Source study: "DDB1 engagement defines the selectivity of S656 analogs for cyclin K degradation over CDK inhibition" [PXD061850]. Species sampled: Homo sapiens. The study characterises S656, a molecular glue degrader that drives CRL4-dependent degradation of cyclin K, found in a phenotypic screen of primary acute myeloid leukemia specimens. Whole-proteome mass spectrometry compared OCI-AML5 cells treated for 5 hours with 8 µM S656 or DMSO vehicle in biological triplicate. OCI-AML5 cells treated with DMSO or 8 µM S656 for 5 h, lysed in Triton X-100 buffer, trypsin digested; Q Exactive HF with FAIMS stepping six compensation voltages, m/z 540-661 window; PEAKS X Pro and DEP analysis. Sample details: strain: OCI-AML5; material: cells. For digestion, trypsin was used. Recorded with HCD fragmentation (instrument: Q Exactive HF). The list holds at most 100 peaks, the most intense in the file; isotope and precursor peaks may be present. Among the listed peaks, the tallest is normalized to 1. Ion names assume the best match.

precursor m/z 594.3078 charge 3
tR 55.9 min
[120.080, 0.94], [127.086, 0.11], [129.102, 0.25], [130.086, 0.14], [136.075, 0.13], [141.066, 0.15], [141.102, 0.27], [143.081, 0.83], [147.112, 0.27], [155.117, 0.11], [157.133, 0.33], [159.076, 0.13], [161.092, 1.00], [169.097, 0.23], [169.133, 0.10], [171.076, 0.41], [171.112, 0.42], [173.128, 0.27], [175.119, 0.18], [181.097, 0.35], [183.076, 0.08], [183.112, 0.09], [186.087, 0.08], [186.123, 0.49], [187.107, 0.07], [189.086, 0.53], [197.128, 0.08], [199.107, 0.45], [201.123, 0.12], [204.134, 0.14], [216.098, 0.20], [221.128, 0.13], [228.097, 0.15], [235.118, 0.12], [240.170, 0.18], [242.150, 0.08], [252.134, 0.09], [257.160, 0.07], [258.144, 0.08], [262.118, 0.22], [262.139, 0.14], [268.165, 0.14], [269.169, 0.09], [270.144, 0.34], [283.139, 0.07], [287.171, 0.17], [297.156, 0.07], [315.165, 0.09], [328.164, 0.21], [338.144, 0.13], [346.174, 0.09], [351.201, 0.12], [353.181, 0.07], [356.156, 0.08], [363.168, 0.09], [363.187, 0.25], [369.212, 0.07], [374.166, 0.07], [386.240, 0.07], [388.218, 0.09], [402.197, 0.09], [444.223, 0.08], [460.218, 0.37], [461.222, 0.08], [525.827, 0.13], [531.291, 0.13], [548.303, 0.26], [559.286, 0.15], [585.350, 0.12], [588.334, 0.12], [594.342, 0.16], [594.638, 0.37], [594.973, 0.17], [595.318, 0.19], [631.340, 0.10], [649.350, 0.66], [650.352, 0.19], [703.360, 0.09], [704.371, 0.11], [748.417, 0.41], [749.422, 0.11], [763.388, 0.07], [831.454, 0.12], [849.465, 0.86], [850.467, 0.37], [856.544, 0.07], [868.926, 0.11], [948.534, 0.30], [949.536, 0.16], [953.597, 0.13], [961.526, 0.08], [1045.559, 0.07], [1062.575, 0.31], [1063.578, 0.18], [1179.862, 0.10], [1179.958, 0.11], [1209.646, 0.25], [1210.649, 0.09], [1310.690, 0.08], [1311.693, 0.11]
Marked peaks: 161.09 -> a2+; 120.08 -> immonium F; 849.47 -> y7+; 649.35 -> y5+; 189.09 -> b2+; 199.11 -> PT internal; 171.11 -> PT-CO internal; 171.08 -> b2-H2O+; 748.42 -> y6+; 460.22 -> PTFN internal; 850.47 -> y7+ isotope; 181.10 -> PT-H2O internal; 270.14 -> APT internal; 1062.58 -> y9+; 948.53 -> y8+; 141.10 -> AP-CO internal; 173.13 -> VT-CO internal; 147.11 -> y1+; 548.30 -> y4+; 129.10 -> y1-H2O+; 1209.65 -> y10+; 363.19 -> y3+; 169.10 -> AP internal; 262.12 -> FN internal; 328.16 -> PTF-H2O internal; 216.10 -> TGG internal; 650.35 -> y5+ isotope; 1063.58 -> y9+ isotope; 287.17 -> TK[Carbamidomethyl] internal; 949.54 -> y8+ isotope; 559.29 -> PTFNV internal; 228.10 -> b3-H2O+; 141.07 -> TG-H2O internal; 262.14 -> y2+; 130.09 -> y1-NH3+; 159.08 -> TG internal; 831.45 -> y7-H2O+; 201.12 -> VT internal; 749.42 -> y6+ isotope; 704.37 -> y12++; 1311.69 -> y11+ isotope; 631.34 -> y5-H2O+; 315.17 -> NVT internal; 1210.65 -> y10+ isotope; 183.11 -> VT-H2O internal; 388.22 -> TK[Carbamidomethyl]T internal; 363.17 -> TFN internal; 252.13 -> APT-H2O internal; 402.20 -> K[Carbamidomethyl]TD internal; 346.17 -> PTF internal; 1310.69 -> y11+; 461.22 -> PTFN internal isotope; 356.16 -> b5-H2O+; 186.09 -> GGA internal; 386.24 -> VTK[Carbamidomethyl] internal; 297.16 -> NVT-H2O internal; 374.17 -> b5+; 283.14 -> GGAP internal
Candidates, best first:
  STGGAPTFNVTVTK[Carbamidomethyl]TDK (prob. 90%)
Error: +0.7 ppm
Matched intensity: 69%
Cleavages seen: 13 of 16
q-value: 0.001
Protein match: Profilin-1 (PFN1, P07737)
Location: 92-108
Precursor neutral mass: 1779.902 Da